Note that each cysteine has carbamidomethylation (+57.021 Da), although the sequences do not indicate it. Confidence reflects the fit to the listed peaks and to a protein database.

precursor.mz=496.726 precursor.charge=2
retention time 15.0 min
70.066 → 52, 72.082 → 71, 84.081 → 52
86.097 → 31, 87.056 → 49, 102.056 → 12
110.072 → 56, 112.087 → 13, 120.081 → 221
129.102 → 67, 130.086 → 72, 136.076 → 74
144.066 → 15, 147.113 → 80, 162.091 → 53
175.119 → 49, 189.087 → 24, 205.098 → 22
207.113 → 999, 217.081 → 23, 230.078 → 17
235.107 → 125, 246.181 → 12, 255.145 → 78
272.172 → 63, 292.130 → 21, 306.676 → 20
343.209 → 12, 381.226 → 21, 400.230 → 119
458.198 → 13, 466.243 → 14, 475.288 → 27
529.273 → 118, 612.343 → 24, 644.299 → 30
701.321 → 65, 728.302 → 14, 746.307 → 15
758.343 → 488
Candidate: SFGGDEGAPR (0.99)
Matched intensity: 75%
Residues whose order the peaks leave open: S1-F2
Annotation: 70.07 [imm(P)]; 102.06 [imm(E)]; 112.09 [imm(R-NH3)]; 120.08 [imm(F)]; 175.12 [y1]; 205.10 [internal FG]; 207.11 [a2]; 230.08 [internal GGD]; 235.11 [b2]; 255.15 [y2-NH3]; 272.17 [y2]; 292.13 [b3]; 343.21 [y3]; 400.23 [y4]; 529.27 [y5]; 644.30 [y6]; 701.32 [y7]; 758.34 [y8]

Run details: Species: Myxococcus xanthus DK 1622. Recorded for this sample: strain: DK1622 derivative. Cleavage enzyme: trypsin. The instrument in this experiment was Q Exactive.